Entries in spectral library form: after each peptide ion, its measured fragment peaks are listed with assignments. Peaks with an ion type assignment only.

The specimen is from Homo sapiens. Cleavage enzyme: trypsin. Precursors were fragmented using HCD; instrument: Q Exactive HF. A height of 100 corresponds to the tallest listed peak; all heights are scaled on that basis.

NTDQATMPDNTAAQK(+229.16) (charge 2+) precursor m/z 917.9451
143.081, 8 (internal AA)
188.103, 15 (a2)
198.087, 17 (b2-H2O)
199.071, 11 (b2-NH3)
200.103, 7 (internal QA)
213.087, 7 (internal PD)
216.098, 50 (b2)
230.170, 84 (tag ion)
244.093, 19 (internal DQ)
313.114, 13 (b3-H2O)
314.098, 11 (b3-NH3)
315.130, 11 (internal DQA)
327.130, 15 (internal PDN)
331.125, 22 (b3)
345.140, 8 (internal TDQ)
376.276, 66 (y1)
416.177, 9 (internal TDQA)
428.178, 8 (internal PDNT)
441.173, 10 (b4-H2O)
442.157, 9 (b4-NH3)
459.183, 10 (b4)
487.307, 13 (y2-NH3)
504.334, 39 (y2)
575.371, 44 (y3)
613.258, 8 (b6-H2O)
646.409, 31 (y4)
747.454, 17 (y5)
861.500, 38 (y6)
1055.566, 7 (y8-H2O)
1056.552, 11 (y8-NH3)
1073.579, 100 (y8)
1204.620, 12 (y9)
Probability correct: 99%

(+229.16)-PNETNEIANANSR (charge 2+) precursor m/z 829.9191
112.087, 7 (imm. R-NH3)
158.092, 17 (y1-NH3)
175.119, 34 (y1)
185.127, 6 (internal IA)
186.087, 15 (internal AN)
230.170, 100 (tag ion)
244.093, 6 (internal NE)
245.124, 8 (y2-NH3)
262.151, 8 (y2)
359.167, 14 (y3-NH3)
376.194, 5 (y3)
413.271, 9 (a2)
441.266, 18 (b2)
447.231, 8 (y4)
542.314, 20 (a3)
544.248, 11 (y5-NH3)
561.273, 8 (y5)
570.308, 20 (b3)
632.311, 12 (y6)
671.356, 15 (b4)
745.395, 24 (y7)
785.399, 24 (b5)
820.912, 8 (parent-H2O^2+)
821.408, 11 (parent-NH3^2+)
874.437, 6 (y8)
886.447, 19 (a6)
897.415, 6 (b6-NH3)
914.442, 67 (b6)
988.481, 12 (y9)
999.529, 5 (a7)
1027.526, 16 (b7)
1089.527, 17 (y10)
1098.563, 11 (b8)
1212.606, 10 (b9)
1218.571, 6 (y11)
1315.587, 5 (y12-NH3)
1332.610, 8 (y12)
Probability correct: 99%

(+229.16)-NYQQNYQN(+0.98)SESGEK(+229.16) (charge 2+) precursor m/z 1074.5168
136.076, 6 (imm. Y)
230.170, 100 (tag ion)
292.129, 4 (internal YQ)
316.218, 12 (a1)
344.213, 50 (b1)
376.275, 36 (y1)
479.281, 23 (a2)
505.319, 7 (y2)
507.276, 31 (b2)
562.340, 15 (y3)
607.340, 14 (a3)
635.335, 39 (b3)
649.372, 26 (y4)
735.399, 11 (a4)
763.394, 22 (b4)
778.413, 7 (y5)
847.433, 6 (y6-H2O)
849.445, 6 (a5)
860.411, 7 (b5-NH3)
865.446, 68 (y6)
877.436, 31 (b5)
962.464, 4 (y7-H2O)
963.448, 3 (y7-NH3)
980.473, 28 (y7)
1012.506, 10 (a6)
1040.500, 13 (b6)
1066.004, 3 (parent-NH3^2+)
1091.506, 6 (y8-NH3)
1108.534, 5 (y8)
1140.565, 4 (a7)
1151.534, 3 (b7-NH3)
1168.558, 9 (b7)
1266.557, 5 (b8-NH3)
1283.585, 12 (b8)
1385.640, 4 (y10)
Probability correct: 99%

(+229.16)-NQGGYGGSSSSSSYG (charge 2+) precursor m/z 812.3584
136.076, 100 (imm. Y)
147.076, 4 (internal SS-CO)
157.061, 17 (internal SS-H2O)
175.071, 7 (internal SS)
223.108, 27 (internal SY-CO)
230.170, 34 (tag ion)
239.102, 15 (y2)
251.102, 5 (internal SY)
344.212, 4 (b1)
472.276, 9 (b2)
529.297, 10 (b3)
586.318, 39 (b4)
721.386, 21 (a5)
749.380, 33 (b5)
806.402, 22 (b6)
835.431, 3 (a7)
863.425, 34 (b7)
922.460, 9 (a8)
932.445, 8 (b8-H2O)
950.457, 18 (b8)
1009.492, 6 (a9)
1019.478, 6 (b9-H2O)
1037.487, 10 (b9)
1096.526, 4 (a10)
1106.509, 3 (b10-H2O)
1124.520, 3 (b10)
Probability correct: 99%

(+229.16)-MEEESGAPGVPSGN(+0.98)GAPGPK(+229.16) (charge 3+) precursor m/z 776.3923
145.061, 3 (internal SG)
155.081, 30 (internal PG)
157.097, 7 (internal GV)
167.081, 3 (internal PS-H2O)
185.092, 7 (internal PS)
224.103, 5 (internal PSG-H2O)
230.170, 26 (tag ion)
237.168, 7 (y2^2+)
242.113, 4 (internal PSG)
254.150, 4 (internal PGV)
314.205, 9 (y4^2+)
333.215, 3 (a1)
357.140, 7 (internal PSGN(+0.98))
361.210, 9 (b1)
376.275, 10 (y1)
414.162, 4 (internal PSGN(+0.98)G)
473.328, 33 (y2)
485.199, 7 (internal PSGN(+0.98)GA)
490.253, 13 (b2)
530.350, 24 (y3)
591.301, 5 (a3)
619.295, 16 (b3)
627.402, 100 (y4)
698.439, 6 (y5)
720.343, 5 (a4)
748.338, 16 (b4)
755.461, 20 (y6)
807.375, 3 (a5)
817.359, 3 (b5-H2O)
835.370, 14 (b5)
864.395, 3 (a6)
870.488, 4 (y7)
874.381, 8 (b6-H2O)
892.391, 51 (b6)
927.510, 4 (y8)
935.433, 20 (a7)
945.418, 5 (b7-H2O)
963.429, 43 (b7)
1014.540, 4 (y9)
1060.483, 3 (b8)
1089.509, 2 (a9)
1111.594, 10 (y10)
1117.503, 19 (b9)
1188.577, 4 (a10)
1216.572, 4 (b10)
Probability correct: 99%